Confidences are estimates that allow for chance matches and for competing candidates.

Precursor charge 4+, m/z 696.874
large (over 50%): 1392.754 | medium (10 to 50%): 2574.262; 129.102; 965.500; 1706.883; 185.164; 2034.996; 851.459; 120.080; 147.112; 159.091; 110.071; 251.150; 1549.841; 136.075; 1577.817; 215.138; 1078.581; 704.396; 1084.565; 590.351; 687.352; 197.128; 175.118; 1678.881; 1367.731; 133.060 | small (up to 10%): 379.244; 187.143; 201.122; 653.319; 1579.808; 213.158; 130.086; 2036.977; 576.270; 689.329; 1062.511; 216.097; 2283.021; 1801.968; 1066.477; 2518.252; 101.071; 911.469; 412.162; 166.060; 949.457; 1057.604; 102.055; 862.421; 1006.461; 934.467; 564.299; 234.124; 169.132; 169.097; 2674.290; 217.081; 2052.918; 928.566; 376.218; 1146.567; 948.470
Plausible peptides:
1) LHKPPKVQEKC(+47.98)QLEINFNTLQTK (fairly confident, 85%)
2) anything else (doubtful, 15%)
Chemical formula: C122H202N34O38S
Calculated monoisotopic mass: 2783.4640 Da
Species: Homo sapiens
Observed mass: 2783.467 Da
Assigned peaks: y1 147.11, y3 376.22, y5 590.35, y6 704.40, y7 851.46, y8 965.50, y9 1078.58, b2 251.15, b3 379.24, b8 928.57, b9 1057.60, b14 1706.88, y1-18 129.10, y1-17 130.09, y8-17 948.47, y19-17^2 1146.57, b15-18 1801.97, a14 1678.88, immonium Q 101.07, immonium E 102.06, immonium H 110.07, immonium F 120.08

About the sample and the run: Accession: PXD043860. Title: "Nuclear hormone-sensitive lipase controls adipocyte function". The sample was sourced from Homo sapiens. The proteins underwent trypsin digestion. MS instrument: Q Exactive. Multiply charged fragments may be listed at their singly charged m/z, since the data were charge-deconvoluted.